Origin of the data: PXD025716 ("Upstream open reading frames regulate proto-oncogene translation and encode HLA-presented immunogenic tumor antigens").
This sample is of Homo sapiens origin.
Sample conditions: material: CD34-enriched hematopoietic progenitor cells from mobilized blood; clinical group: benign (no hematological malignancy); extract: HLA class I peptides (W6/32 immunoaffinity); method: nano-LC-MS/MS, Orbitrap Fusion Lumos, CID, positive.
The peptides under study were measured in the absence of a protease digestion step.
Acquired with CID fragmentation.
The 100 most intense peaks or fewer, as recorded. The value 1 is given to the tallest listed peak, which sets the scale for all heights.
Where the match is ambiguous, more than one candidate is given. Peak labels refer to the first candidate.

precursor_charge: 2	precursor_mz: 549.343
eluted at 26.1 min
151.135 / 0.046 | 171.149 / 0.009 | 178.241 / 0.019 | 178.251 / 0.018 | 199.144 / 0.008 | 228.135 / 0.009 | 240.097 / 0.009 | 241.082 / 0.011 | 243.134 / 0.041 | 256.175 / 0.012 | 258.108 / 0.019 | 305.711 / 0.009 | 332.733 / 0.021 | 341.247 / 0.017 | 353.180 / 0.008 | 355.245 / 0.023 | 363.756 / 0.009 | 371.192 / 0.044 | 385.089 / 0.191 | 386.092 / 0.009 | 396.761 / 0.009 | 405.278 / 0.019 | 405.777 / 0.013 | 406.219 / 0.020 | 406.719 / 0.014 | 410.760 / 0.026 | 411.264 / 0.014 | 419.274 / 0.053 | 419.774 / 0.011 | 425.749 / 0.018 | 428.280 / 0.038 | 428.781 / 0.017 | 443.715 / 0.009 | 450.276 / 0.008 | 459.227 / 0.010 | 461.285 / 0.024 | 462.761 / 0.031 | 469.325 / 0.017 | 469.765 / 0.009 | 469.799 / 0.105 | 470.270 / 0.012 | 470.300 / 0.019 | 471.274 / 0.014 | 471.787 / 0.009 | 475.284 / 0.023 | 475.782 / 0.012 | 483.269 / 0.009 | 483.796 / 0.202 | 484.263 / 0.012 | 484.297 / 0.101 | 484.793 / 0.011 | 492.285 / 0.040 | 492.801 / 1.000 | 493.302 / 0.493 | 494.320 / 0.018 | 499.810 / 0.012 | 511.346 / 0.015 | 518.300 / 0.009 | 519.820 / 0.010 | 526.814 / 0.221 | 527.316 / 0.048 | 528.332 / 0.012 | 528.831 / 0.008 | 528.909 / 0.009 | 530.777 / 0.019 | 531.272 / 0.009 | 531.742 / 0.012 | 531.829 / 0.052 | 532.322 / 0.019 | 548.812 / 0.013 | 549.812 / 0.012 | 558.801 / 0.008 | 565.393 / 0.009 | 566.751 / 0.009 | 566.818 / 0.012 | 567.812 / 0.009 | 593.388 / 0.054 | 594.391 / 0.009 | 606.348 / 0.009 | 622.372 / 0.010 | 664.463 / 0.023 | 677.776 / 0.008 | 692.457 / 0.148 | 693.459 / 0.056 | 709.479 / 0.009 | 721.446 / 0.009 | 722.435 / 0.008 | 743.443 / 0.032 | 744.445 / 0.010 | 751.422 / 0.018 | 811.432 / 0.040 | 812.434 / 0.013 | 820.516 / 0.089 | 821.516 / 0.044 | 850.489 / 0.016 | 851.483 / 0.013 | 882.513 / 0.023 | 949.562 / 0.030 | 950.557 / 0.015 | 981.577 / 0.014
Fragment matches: y6 743.443, y7(2+) +R 450.276, y8(2+) +V 499.810, b2 +VV 199.144, b3 +R 355.245, b4 +R 511.346, b4(2+) 256.175, b5(2+) +V 305.711, b6 +V 709.479, b7(2+) +Q 419.274, b8(2+) +E 483.796, y2-H2O 243.134, y3-H2O 371.192, y7-NH3 882.513, y8-NH3 981.577, b4-NH3 494.320, b5-NH3 593.388, b6-NH3 692.457, b7-NH3 820.516, b7-NH3(2+) 410.760, b8-NH3 949.562, b8-NH3(2+) 475.284, a2 171.149, b7-NH3(2+) 13C 411.264, b7(2+) 13C 419.774, b8-NH3(2+) 13C 475.782, b8(2+) 13C 484.297, b5-NH3 13C 594.391, b6-NH3 13C 693.459, y6 13C 744.445, b7-NH3 13C 821.516, b8-NH3 13C 950.557
Best hit: VVRRVVQEL
Posterior probability: 99%
Other candidates: -
Theoretical neutral mass: 1096.6717 Da | Matched intensity: 28% | Bond coverage: 8 of 8 | Protein: Gasdermin-D (GSDMD, P57764) | Residues: 8-16 | Protein's organism: Homo sapiens | Neutral mass: 1096.671 Da | Order not shown by the fragments: none